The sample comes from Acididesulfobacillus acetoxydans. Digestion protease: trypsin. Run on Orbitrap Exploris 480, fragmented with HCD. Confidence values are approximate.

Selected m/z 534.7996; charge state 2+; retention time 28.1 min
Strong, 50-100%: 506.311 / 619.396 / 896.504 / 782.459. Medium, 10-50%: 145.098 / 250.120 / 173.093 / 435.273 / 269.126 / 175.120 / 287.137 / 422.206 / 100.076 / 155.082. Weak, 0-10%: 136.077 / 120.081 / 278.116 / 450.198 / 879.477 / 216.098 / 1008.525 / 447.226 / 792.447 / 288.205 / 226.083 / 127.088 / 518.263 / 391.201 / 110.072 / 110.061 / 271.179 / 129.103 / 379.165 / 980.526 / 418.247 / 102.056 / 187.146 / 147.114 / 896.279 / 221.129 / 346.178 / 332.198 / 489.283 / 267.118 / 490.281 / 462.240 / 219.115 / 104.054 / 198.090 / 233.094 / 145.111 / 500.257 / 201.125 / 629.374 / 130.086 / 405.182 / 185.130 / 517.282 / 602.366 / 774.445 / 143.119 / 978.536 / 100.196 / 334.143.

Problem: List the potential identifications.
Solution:
  ATNYIAFIR: 0.99

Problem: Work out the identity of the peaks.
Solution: 120.08: immonium F | 136.08: immonium Y | 145.10: a2 | 155.08: b2-H2O | 173.09: b2 | 175.12: y1 | 185.13: IA internal | 198.09: TN-H2O internal | 216.10: TN internal | 219.12: AF internal | 250.12: NY-CO internal | 269.13: b3-H2O | 271.18: y2-NH3 | 278.12: NY internal | 287.14: b3 | 288.21: y2 | 332.20: IAF internal | 379.17: TNY internal | 391.20: NYI internal | 418.25: y3-NH3 | 422.21: a4 | 435.27: y3 | 450.20: b4 | 462.24: NYIA internal | 489.28: y4-NH3 | 506.31: y4 | 602.37: y5-NH3 | 619.40: y5 | 782.46: y6 | 879.48: y7-NH3 | 896.50: y7 | 980.53: y8-NH3